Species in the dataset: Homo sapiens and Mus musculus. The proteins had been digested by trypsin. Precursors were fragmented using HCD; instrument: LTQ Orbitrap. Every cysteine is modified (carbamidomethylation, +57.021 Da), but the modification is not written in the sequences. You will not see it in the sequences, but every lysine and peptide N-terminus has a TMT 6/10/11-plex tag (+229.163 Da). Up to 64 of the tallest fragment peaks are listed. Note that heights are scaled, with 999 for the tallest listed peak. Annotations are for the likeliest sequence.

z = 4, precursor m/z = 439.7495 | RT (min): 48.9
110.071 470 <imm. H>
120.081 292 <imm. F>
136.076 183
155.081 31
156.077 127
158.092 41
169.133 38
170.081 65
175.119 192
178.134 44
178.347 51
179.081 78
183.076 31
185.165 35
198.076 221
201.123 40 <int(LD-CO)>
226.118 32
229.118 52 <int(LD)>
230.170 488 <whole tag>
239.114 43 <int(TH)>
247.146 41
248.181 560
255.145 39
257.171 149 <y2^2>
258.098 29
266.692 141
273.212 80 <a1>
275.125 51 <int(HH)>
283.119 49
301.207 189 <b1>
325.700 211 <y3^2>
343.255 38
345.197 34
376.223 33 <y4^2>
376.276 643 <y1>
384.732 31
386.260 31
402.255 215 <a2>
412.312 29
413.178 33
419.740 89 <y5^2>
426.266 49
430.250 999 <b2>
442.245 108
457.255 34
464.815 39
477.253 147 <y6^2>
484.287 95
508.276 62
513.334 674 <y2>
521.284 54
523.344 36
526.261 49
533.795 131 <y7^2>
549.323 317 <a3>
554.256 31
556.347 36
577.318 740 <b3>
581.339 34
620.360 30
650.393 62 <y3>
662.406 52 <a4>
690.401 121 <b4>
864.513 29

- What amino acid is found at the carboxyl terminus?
  Lysine [K].

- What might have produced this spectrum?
  AEFILDSTHHK
ID confidence: 0.99

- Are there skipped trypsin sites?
  No.

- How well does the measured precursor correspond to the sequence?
  The calculated value is m/z 439.7503, and the resulting error is -1.8 ppm.

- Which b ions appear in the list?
  b1, b2, b3 and b4.